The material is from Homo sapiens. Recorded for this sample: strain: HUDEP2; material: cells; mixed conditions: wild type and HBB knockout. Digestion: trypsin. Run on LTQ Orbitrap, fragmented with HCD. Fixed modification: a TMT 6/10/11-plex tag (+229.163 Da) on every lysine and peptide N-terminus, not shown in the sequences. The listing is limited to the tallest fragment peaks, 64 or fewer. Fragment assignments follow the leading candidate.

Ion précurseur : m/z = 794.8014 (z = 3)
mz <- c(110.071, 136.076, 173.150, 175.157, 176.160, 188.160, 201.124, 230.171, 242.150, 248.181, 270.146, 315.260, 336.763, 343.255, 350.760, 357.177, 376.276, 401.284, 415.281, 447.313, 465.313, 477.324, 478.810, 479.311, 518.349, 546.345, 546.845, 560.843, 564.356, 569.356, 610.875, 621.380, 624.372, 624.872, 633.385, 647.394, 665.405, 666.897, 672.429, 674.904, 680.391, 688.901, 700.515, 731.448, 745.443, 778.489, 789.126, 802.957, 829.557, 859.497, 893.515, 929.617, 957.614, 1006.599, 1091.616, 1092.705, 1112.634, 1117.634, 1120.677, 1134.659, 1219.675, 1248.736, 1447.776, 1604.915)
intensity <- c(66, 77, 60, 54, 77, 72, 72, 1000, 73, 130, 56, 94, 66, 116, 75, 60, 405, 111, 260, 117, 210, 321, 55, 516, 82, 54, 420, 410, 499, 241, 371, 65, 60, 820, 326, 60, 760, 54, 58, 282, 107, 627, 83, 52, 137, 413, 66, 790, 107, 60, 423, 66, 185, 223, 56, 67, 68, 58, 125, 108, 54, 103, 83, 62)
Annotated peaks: 376.276: y1, 477.324: y2, 564.356: y3, 665.405: y4, 778.489: y5, 893.515: y6, 1006.599: y7, 1134.659: y8, 343.255: b1, 700.515: b2, 350.760: b2++, 829.557: b3, 415.281: b3++, 957.614: b4, 479.311: b4++, 1120.677: b5, 560.843: b5++, 1248.736: b6, 624.872: b6++, 688.901: b7++, 745.443: b8++, 1604.915: b9, 802.957: b9++, 859.497: b10++, 546.345: y3-H2O, 647.394: y4-H2O, 1117.634: y8-NH3, 680.391: b7-NH3++, 315.260: a1, 929.617: a4, 789.126: precursor-NH3+++, 242.150: int(QL), 357.177: int(QLD), 136.076: imm(Y), 230.171: whole tag
Assignment: LKEQYQQLDITSTK (prob. 99%)
Modifications: only the fixed ones | Precursor error: +2.1 ppm | Explained intensity: 73% | Bond coverage: 13 of 13 | Source protein: Girdin (CCDC88A, Q3V6T2) | Organism: Homo sapiens | Observed mass: 2381.382 Da | Order not fixed by the main ion series: none